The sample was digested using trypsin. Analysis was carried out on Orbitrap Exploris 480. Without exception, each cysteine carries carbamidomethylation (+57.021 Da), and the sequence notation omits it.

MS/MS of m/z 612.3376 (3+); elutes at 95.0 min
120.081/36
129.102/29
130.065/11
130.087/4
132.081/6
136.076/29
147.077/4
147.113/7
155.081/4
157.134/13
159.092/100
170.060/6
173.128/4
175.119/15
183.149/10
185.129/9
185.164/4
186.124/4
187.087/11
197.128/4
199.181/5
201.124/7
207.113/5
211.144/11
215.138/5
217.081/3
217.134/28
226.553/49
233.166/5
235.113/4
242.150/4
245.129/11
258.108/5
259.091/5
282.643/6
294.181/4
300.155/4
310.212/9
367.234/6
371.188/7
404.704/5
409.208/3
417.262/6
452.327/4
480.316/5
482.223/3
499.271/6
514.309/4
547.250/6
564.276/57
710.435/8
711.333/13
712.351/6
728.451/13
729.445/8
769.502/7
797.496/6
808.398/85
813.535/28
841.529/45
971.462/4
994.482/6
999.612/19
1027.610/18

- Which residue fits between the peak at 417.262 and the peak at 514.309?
  The residue mass of proline (P) is 97.053, which matches the gap of 97.047.

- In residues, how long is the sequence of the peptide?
  14 residues long.

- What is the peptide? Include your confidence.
  LFRPITLWPFPYER (confident, 99%)

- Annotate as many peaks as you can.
  120.081 is imm(F), 136.076 is imm(Y), 159.092 is imm(W), 175.119 is y1, 183.149 is int. PI-CO, 197.128 is int. IT-H2O, 211.144 is int. PI, 215.138 is int. IT, 217.134 is int. PF-CO, 233.166 is a2, 245.129 is int. PF, 282.643 is y4^2+, 404.704 is y6^2+, 417.262 is b3, 514.309 is b4, 547.250 is y4-NH3, 564.276 is y4, 710.435 is b6-H2O, 728.451 is b6, 808.398 is y6, 813.535 is a7, 841.529 is b7, 994.482 is y7, 999.612 is a8, 1027.610 is b8